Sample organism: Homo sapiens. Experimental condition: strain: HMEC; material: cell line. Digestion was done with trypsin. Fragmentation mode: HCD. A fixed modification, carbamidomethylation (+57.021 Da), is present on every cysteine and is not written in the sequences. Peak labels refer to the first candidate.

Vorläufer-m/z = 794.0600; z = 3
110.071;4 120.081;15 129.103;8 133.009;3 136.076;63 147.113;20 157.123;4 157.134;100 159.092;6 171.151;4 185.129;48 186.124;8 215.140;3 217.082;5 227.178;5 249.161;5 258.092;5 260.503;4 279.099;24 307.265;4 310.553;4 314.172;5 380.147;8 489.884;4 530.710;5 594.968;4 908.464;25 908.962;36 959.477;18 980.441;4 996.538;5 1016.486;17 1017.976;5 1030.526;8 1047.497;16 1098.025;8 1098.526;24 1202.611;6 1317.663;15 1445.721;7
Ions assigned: 147.113 y1 +K, 908.962 y15^2+, 959.477 y16^2+ +T, 1098.526 y18^2+ +YD, 185.129 b2 +AI, 129.103 y1-H2O, 157.134 a2, 217.082 internal DT, 258.092 internal PC, 279.099 internal YD, 314.172 internal IQ[Deamidated]A, 380.147 internal YDT, 136.076 imm(Y), 159.092 imm(W)
Suggested sequence: AIYDTPCIQ[Deamidated]AESEKWQQALK
Confidence: unlikely
Lower-ranked matches: AIYDTPCIQAESEKWQ[Deamidated]QALK, unlikely; AIYDTPCIQAESEKWQQ[Deamidated]ALK, unlikely
Protein's organism: Homo sapiens
Precursor neutral mass: 2379.158 Da